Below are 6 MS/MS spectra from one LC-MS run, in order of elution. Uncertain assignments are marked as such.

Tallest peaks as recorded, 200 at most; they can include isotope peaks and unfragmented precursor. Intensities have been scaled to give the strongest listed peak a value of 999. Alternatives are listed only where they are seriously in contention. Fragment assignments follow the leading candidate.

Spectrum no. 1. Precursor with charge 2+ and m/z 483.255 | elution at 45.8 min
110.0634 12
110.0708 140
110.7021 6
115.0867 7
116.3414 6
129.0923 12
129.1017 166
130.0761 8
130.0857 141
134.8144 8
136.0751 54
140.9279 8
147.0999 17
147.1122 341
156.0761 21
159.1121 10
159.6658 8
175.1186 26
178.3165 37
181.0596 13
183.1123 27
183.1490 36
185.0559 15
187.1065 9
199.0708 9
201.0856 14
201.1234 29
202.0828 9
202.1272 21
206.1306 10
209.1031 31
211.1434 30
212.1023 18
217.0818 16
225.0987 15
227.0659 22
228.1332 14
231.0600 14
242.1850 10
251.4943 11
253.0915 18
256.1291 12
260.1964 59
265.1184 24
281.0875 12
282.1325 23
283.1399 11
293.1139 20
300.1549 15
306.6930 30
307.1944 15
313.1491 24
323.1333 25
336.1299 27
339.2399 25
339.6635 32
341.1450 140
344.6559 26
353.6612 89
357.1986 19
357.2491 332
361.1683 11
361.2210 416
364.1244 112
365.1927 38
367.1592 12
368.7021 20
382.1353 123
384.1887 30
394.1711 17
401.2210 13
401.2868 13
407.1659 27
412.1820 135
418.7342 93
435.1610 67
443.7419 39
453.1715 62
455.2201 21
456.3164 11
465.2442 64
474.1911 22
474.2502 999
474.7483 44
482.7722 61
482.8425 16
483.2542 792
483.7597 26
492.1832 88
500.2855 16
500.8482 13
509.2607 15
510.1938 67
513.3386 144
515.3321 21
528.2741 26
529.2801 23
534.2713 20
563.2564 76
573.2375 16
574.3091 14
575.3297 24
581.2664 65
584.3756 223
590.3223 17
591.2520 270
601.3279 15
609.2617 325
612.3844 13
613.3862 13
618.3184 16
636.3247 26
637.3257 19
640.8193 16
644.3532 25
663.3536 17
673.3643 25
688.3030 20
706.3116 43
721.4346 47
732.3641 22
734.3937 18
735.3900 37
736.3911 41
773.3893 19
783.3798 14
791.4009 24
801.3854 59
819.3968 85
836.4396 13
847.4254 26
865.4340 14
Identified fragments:
147.1122,y1
260.1964,y2
357.2491,y3
456.3164,y4
513.3386,y5
584.3756,y6
721.4346,y7
361.2210,y7++
418.7342,y8++
382.1353,b3
453.1715,b4
510.1938,b5
609.2617,b6
706.3116,b7
353.6612,b7++
819.3968,b8
129.1017,y1-H2O
130.0857,y1-NH3
242.1850,y2-H2O
339.2399,y3-H2O
227.0659,b2-H2O
364.1244,b3-H2O
435.1610,b4-H2O
492.1832,b5-H2O
591.2520,b6-H2O
688.3030,b7-H2O
344.6559,b7-H2O++
801.3854,b8-H2O
217.0818,a2
581.2664,a6
791.4009,a8
474.2502,prec-H2O++
483.2542,prec++
183.1490,internal PL-CO
209.1031,internal HA
211.1434,internal PL
225.0987,internal DH-CO
228.1332,internal AGV
253.0915,internal DH
365.1927,internal HAGV
110.0708,imm H
474.7483,prec-H2O++ iso1
483.7597,prec++ iso1
Sequence: EDHAGVPLK
Conf.: very strong
PTMs: none; Calculated monoisotopic mass: 964.4978 Da; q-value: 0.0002; Measured neutral mass: 964.495 Da; Termini: one end was not made by the enzyme

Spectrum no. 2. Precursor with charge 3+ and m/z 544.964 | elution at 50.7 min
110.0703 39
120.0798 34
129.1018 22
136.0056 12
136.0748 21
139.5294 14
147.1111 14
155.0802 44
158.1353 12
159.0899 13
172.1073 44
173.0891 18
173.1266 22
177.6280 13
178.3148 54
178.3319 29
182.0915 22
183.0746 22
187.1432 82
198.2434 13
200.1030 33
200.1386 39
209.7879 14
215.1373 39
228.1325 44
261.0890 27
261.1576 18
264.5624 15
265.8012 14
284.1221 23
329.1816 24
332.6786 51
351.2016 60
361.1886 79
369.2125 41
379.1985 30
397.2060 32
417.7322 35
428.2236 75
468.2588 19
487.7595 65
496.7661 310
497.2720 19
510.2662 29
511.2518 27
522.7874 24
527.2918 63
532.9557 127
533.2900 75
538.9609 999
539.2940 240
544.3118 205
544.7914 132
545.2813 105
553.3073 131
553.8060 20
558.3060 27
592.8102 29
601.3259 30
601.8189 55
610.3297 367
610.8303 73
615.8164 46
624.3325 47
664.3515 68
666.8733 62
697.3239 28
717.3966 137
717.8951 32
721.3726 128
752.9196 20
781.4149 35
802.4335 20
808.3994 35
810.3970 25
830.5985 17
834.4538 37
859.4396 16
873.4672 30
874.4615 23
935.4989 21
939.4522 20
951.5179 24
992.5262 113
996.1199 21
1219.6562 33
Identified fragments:
147.1111,y1
428.2236,y4
527.2918,y5
664.3515,y6
332.6786,y6++
721.3726,y7
361.1886,y7++
834.4538,y8
417.7322,y8++
935.4989,y9
468.2588,y9++
992.5262,y10
496.7661,y10++
553.3073,y11++
1219.6562,y12
610.3297,y12++
666.8733,y13++
717.3966,y14++
752.9196,y15++
200.1030,b2
129.1018,y1-H2O
487.7595,y10-H2O++
601.3259,y12-H2O++
601.8189,y12-NH3++
182.0915,b2-H2O
183.0746,b2-NH3
284.1221,b3-NH3
397.2060,b4-NH3
510.2662,b5-H2O
511.2518,b5-NH3
624.3325,b6-NH3
781.4149,b8-H2O
951.5179,b10-H2O
172.1073,a2
538.9609,prec-H2O+++
187.1432,internal TI-CO
200.1386,internal IN-CO
215.1373,internal TI
228.1325,internal IN
329.1816,internal TIN
110.0703,imm H
497.2720,y10++ iso1
539.2940,prec-H2O+++ iso1
553.8060,y11++ iso1
610.8303,y12++ iso1
717.8951,y14++ iso1
Sequence: QATINIGTIGHVAH[Oxidation]GK
Conf.: moderate
Measured neutral mass: 1631.870 Da

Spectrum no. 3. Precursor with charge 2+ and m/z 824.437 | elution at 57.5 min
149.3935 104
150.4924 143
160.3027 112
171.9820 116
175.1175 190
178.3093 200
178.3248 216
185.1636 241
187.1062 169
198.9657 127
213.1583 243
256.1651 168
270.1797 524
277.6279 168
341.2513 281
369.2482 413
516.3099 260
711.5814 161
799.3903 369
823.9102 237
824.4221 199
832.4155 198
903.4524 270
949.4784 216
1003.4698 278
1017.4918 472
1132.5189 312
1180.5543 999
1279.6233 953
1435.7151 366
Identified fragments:
175.1175,y1
516.3099,y4
832.4155,y7
903.4524,y8
1017.4918,y9
1180.5543,y10
1279.6233,y11
1435.7151,y13
213.1583,b2
270.1797,b3
369.2482,b4
185.1636,a2
341.2513,a4
256.1651,internal VGV
Sequence: IVGVVYNASNN[Deamidated]ELVR
Conf.: strong
Alternative assignments: IVGVVYNASN[Deamidated]NELVR, very weak
The doubt is over which residue is modified.
PTMs: deamidation on N11; Calculated monoisotopic mass: 1646.8628 Da; Measured neutral mass: 1646.859 Da

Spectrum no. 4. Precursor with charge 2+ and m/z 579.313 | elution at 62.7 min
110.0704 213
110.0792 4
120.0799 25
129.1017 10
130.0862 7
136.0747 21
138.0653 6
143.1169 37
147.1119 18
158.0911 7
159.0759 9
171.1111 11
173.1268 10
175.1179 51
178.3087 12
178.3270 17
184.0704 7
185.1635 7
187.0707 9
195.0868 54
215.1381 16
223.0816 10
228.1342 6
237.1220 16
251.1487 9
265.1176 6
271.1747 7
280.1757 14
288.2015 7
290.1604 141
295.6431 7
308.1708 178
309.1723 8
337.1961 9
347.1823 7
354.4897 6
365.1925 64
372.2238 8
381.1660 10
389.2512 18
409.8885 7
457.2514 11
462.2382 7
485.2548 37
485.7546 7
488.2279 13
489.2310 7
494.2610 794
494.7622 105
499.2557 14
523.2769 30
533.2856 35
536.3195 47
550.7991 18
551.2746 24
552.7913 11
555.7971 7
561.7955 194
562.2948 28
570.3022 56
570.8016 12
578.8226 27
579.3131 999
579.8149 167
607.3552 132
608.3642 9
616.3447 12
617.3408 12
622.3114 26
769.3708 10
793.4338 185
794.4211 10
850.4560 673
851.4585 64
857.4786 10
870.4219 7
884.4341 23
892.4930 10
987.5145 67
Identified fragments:
175.1179,y1
288.2015,y2
389.2512,y3
536.3195,y4
607.3552,y5
793.4338,y6
850.4560,y7
987.5145,y8
494.2610,y8++
550.7991,y9++
171.1111,b2
308.1708,b3
365.1925,b4
551.2746,b5
622.3114,b6
769.3708,b7
870.4219,b8
158.0911,y1-NH3
271.1747,y2-NH3
372.2238,y3-NH3
485.2548,y8-H2O++
290.1604,b3-H2O
347.1823,b4-H2O
143.1169,a2
280.1757,a3
337.1961,a4
523.2769,a5
570.3022,prec-H2O++
579.3131,prec++
195.0868,internal HG
215.1381,internal TL
251.1487,internal LH
381.1660,internal HGW
110.0704,imm H
120.0799,imm F
309.1723,b3 iso1
485.7546,y8-H2O++ iso1
494.7622,y8++ iso1
570.8016,prec-H2O++ iso1
579.8149,prec++ iso1
608.3642,y5 iso1
851.4585,y7 iso1
Sequence: GLHGWAFTLR
Conf.: moderate
Alternative assignments: GLHGWAFTIR, very weak
The sequence fits with Ile and with Leu.
Measured neutral mass: 1156.611 Da

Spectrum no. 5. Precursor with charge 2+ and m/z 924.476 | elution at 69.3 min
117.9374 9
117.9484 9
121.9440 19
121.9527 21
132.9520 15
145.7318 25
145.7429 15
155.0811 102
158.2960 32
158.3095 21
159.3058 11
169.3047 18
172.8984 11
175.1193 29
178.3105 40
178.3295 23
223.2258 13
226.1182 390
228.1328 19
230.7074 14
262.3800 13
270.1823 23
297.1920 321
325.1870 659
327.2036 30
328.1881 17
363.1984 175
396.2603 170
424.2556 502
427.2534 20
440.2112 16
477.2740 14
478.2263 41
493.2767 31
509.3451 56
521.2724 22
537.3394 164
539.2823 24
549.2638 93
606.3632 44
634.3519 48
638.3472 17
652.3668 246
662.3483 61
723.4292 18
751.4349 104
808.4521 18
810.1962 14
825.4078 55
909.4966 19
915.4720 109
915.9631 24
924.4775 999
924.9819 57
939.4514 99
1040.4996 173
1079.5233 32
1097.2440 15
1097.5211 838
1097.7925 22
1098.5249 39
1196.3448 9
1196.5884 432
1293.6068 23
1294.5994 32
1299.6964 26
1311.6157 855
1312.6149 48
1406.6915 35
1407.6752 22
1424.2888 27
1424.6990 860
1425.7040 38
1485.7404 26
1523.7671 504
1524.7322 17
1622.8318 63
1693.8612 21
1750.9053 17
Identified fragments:
175.1193,y1
363.1984,y3
478.2263,y4
549.2638,y5
662.3483,y6
825.4078,y7
939.4514,y8
1040.4996,y9
1097.5211,y10
1196.5884,y11
1311.6157,y12
1424.6990,y13
1523.7671,y14
1622.8318,y15
1693.8612,y16
1750.9053,y17
155.0811,b2
226.1182,b3
325.1870,b4
424.2556,b5
537.3394,b6
652.3668,b7
751.4349,b8
808.4521,b9
909.4966,b10
1299.6964,b13
1293.6068,y12-H2O
1294.5994,y12-NH3
1406.6915,y13-H2O
1407.6752,y13-NH3
634.3519,b7-H2O
297.1920,a4
396.2603,a5
509.3451,a6
915.4720,prec-H2O++
924.4775,prec++
228.1328,internal GAV
270.1823,internal AVV
327.2036,internal GAVV
328.1881,internal VID
427.2534,internal VVID
924.9819,prec++ iso1
1098.5249,y10 iso1
1312.6149,y12 iso1
1425.7040,y13 iso1
Sequence: PGAVVIDVGTNYIADSTR
Conf.: very strong
PTMs: none; Calculated monoisotopic mass: 1846.9425 Da; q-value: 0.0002; Measured neutral mass: 1846.937 Da

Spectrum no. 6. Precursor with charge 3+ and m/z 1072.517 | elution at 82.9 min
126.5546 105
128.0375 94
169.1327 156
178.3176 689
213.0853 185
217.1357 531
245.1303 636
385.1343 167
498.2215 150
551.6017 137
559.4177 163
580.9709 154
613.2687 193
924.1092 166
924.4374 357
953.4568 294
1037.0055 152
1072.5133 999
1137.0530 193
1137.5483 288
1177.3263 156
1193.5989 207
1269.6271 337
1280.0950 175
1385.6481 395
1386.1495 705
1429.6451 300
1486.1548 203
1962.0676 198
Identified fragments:
1269.6271,y11
1037.0055,y19++
1137.0530,y21++
1193.5989,y22++
1385.6481,y26++
245.1303,b2
924.4374,b9-H2O
217.1357,a2
213.0853,internal PD
385.1343,internal PDGD
498.2215,internal PDGDI
1137.5483,y21++ iso1
1386.1495,y26++ iso1
Sequence: IMISPDGDITVTNDGATIMGQMQVEHEIAK at M+1
Conf.: weak
Measured neutral mass: 3214.529 Da (M+1 peak)

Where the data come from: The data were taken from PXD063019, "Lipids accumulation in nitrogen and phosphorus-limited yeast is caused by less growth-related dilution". The study's record names Yarrowia lipolytica and Rhodotorula toruloides. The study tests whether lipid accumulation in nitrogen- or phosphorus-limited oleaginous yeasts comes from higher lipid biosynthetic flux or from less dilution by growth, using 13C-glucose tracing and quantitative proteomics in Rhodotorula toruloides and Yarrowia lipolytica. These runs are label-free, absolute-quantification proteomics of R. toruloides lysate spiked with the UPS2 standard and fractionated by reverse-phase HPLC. Experimental condition: strain: IFO0880; material: cells; method: label-free data-dependent acquisition, Orbitrap Fusion Lumos. Proteins were subjected to digestion with trypsin. The experiment used HCD for fragmentation.